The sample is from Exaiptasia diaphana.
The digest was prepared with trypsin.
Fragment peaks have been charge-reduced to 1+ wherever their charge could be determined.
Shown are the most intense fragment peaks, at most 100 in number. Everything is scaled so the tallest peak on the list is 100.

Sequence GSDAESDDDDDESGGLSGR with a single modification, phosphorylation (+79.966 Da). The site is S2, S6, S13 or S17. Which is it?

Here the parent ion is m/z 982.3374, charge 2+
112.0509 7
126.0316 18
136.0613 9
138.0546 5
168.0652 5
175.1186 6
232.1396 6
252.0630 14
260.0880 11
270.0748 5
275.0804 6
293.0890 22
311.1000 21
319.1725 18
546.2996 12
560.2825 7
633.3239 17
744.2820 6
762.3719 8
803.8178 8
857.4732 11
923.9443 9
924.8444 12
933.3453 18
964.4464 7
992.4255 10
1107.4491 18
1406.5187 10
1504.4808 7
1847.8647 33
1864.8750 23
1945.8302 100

Take b3 at 260.0880 and y14 at 1504.4808: this evidence fits S6 and not S2. Supporting ion data: y7 at 633.3239, y10 at 992.4255 and y11 at 1107.4491. Fit: S6, not S13. The fragment evidence, y3 at 319.1725, y7 at 633.3239 and y11 at 1107.4491, agrees with S6 but not with S17. The answer is S6, corresponding to GSDAES(ph)DDDDDESGGLSGR.

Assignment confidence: 99%
What each peak is: 175.1186 is y1, 232.1396 is y2, 260.0880 is b3, 319.1725 is y3, 546.2996 is y6, 633.3239 is y7, 762.3719 is y8, 803.8178 is y16-H3PO4 2+, 933.3453 is precursor-H3PO4 2+, 992.4255 is y10, 1107.4491 is y11, 1406.5187 is y14-H3PO4, 1504.4808 is y14